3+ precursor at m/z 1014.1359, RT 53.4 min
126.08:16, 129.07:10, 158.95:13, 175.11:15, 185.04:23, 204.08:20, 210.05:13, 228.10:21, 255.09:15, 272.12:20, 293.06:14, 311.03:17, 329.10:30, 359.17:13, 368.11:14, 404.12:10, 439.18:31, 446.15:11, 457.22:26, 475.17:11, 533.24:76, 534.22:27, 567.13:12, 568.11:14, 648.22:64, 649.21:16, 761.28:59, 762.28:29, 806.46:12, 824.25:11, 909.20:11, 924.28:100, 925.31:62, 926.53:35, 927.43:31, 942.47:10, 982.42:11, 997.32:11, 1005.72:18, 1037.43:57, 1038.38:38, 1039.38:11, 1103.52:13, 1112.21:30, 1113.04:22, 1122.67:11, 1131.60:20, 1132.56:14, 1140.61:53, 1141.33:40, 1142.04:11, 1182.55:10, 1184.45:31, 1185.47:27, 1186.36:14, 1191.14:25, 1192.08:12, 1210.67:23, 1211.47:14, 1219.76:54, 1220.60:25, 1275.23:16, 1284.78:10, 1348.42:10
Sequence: GSTTGAQGTGPTGDHTTGSGQFLYIDSSSPR, 0.99
Mods: none | Formula: C126H194N38O50 | Backbone bonds with an ion: 14 of 30 | Measured neutral mass: 3039.386 Da | Residues whose order the peaks leave open: G1-G5, T9-G10, P11-Q21, Y24-I25
Fragment annotation: 175.11 [y1] | 228.10 [b3-H2O] | 255.09 [y2-NH3] | 272.12 [y2] | 329.10 [b4-H2O] | 359.17 [y3] | 404.12 [b5] | 446.15 [y4] | 457.22 [b6-H2O] | 475.17 [b6] | 533.24 [y5] | 534.22 [y5 iso1] | 648.22 [y6] | 649.21 [y6 iso1] | 761.28 [y7 or b9] | 924.28 [y8] | 925.31 [y8 iso1] | 1037.43 [y9] | 1038.38 [y9 iso1] | 1112.21 [y21++] | 1131.60 [b24-H2O++ or y22-H2O++] | 1140.61 [y22++ or b24++] | 1184.45 [y10] | 1185.47 [y10 iso1] | 1191.14 [y23++] | 1210.67 [y24-H2O++] | 1219.76 [y24++]

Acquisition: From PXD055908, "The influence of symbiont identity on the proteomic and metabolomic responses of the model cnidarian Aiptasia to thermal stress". Source species: Exaiptasia diaphana. Sample details: material: host tissue fraction (symbionts removed). The proteins were cleaved with trypsin. Peptides were fragmented with HCD and the spectra were recorded on Orbitrap Fusion Lumos. Expect fragment mass errors of up to 0.5 m/z.